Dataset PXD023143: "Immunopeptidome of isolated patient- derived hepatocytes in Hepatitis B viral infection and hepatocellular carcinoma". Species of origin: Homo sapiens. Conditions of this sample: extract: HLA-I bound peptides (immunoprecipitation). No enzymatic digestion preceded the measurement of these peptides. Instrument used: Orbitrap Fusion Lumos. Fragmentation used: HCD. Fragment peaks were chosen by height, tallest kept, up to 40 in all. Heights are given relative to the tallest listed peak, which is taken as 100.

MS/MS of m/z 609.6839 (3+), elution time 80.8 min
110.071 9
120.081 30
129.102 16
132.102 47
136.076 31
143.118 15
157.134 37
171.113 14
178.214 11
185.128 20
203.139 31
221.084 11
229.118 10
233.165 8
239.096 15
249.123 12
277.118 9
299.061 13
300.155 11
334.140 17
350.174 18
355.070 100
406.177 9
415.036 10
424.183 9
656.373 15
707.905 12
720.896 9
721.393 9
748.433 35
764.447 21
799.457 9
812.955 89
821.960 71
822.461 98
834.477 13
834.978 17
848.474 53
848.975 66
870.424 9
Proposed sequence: ALDLITSGRRILADEAL
Certainty: 90%
Modifications: none
Error: +2.0 ppm
Neutral mass: 1826.030 Da
Residues the ladder does not order: A1-L2, I5-D14
Annotation:
y1 132.102
a2 157.134
b2 185.128
y2 203.139
int. LD 229.118
b3 300.155
y13++ 707.905
b14++ 748.433
y14++ 764.447
b15++ 812.955
y15++ 821.960
y15++ iso1 822.461
b16++ 848.474
b16++ iso1 848.975